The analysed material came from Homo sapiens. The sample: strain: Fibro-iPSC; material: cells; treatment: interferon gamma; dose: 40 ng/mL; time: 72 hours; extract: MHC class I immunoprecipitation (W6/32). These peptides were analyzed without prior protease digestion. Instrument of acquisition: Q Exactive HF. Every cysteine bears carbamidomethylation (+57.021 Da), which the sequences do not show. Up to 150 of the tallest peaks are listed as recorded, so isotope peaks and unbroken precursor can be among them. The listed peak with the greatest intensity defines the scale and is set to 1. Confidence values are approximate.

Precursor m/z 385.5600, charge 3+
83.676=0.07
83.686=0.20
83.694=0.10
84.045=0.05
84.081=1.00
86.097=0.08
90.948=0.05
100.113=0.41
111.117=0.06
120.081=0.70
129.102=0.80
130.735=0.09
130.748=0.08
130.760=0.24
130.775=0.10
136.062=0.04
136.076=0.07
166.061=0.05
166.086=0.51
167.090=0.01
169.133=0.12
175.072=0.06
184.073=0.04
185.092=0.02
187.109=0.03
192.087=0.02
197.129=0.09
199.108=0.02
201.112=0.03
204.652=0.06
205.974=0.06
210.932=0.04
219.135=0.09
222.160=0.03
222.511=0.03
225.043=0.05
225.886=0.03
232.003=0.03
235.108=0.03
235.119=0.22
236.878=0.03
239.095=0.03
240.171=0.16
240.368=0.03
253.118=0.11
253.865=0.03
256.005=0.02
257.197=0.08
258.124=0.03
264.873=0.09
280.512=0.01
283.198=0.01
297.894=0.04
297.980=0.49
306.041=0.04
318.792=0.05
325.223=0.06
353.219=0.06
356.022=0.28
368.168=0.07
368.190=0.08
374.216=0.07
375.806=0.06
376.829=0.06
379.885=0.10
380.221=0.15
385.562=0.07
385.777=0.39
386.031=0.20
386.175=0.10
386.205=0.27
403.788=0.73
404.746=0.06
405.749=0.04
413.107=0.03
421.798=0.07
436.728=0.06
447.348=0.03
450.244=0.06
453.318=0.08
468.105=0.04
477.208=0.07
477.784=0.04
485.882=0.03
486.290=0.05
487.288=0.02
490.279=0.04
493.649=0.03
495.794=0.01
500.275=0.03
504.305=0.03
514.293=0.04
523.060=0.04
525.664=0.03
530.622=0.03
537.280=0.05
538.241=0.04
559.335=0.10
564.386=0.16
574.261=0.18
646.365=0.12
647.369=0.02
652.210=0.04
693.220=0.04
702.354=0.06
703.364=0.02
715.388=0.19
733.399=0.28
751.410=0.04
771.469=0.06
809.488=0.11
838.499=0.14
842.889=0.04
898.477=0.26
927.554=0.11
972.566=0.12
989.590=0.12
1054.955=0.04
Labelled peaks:
| m/z | ion |
|---|---|
| 84.081 | immonium K-NH3 |
| 120.081 | immonium F |
| 129.102 | b2++ |
| 166.086 | y1 |
| 167.090 | y1 13C |
| 235.108 | y2-H2O |
| 240.171 | b2-NH3 |
| 253.118 | y2 |
| 257.197 | b2 |
| 325.223 | int. KPV |
| 379.885 | parent-NH3+++ |
| 385.562 | parent+++ |
| 450.244 | int. KPHS |
| 453.318 | b4 |
| 477.208 | y4 |
| 486.290 | b9-H2O++ |
| 559.335 | int. PVKPH |
| 564.386 | b5-NH3 |
| 574.261 | y5 |
| 646.365 | int. PVKPHS |
| 647.369 | int. PVKPHS 13C |
| 702.354 | y6 |
| 703.364 | y6 13C |
| 898.477 | y8 |
| 972.566 | b9-NH3 |
| 989.590 | b9 |
Best hit: KKPVKPHSSF
How sure: 0.99
Close rivals: none
Modified residues: none
Precursor error: -2.3 ppm
Explained intensity: 38%
Cleavages seen: 6 of 9
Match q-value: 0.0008
Protein: Protein PRRC2C (PRRC2C, Q9Y520)
Location: 1296-1305
Precursor neutral mass: 1153.658 Da